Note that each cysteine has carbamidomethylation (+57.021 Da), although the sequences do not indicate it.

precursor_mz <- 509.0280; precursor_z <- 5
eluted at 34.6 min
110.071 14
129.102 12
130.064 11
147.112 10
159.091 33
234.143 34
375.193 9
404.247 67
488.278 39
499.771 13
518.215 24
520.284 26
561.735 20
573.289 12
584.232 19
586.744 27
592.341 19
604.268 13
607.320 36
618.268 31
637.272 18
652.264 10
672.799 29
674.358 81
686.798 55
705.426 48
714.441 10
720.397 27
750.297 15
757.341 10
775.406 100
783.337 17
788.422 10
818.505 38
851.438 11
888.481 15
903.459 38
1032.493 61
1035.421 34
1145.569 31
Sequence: VTHN[+0.9840]GLCHSDLHMAFDDWGISK [medium]
Precursor neutral mass: 2540.104 Da
Fragment annotation: 404.247 (y4), 686.798 (b12²⁺), 234.143 (y2), 159.091 (immonium W), 618.268 (b11²⁺), 561.735 (b10²⁺), 783.337 (b7), 110.071 (immonium H), 129.102 (y1-H2O), 573.289 (y5-NH3), 147.112 (y1)

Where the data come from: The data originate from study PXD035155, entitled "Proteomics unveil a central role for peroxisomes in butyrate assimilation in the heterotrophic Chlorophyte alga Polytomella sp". The sample analysed here came from Polytomella sp. SAG 198.80. The digestion used trypsin. Analysis was carried out on Q Exactive HF.